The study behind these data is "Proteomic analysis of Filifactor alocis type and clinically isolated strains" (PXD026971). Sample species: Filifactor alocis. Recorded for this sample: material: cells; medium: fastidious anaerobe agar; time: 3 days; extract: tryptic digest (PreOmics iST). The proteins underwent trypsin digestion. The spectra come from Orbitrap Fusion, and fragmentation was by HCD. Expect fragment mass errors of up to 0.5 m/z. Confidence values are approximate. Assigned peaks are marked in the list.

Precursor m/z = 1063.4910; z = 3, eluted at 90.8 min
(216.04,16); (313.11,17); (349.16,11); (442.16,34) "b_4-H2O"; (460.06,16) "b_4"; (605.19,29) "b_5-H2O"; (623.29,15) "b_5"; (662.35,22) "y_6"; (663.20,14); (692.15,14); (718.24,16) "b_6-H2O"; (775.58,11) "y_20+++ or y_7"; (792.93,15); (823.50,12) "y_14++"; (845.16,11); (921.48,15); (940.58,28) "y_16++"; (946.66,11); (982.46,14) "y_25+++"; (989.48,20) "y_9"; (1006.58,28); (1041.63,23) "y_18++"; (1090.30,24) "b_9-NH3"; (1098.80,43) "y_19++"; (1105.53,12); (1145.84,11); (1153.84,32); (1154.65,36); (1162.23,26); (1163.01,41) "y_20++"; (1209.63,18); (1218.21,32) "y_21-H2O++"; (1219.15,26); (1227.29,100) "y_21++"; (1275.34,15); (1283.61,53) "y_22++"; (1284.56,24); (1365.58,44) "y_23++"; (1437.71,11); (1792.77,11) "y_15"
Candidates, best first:
#1 EDSQYIEQNAMSFFEENHTLINSNTVK [good, 90%]
Mods: none
Formula: C137H206N36O50S
Theoretical neutral mass: 3187.4404 Da
Share of listed intensity explained: 62%
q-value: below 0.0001
Observed mass: 3187.451 Da
Stretches of unproven order: E1-D2, S3-Q4, A10-M11, F14-H18, T19-I21, N22-K27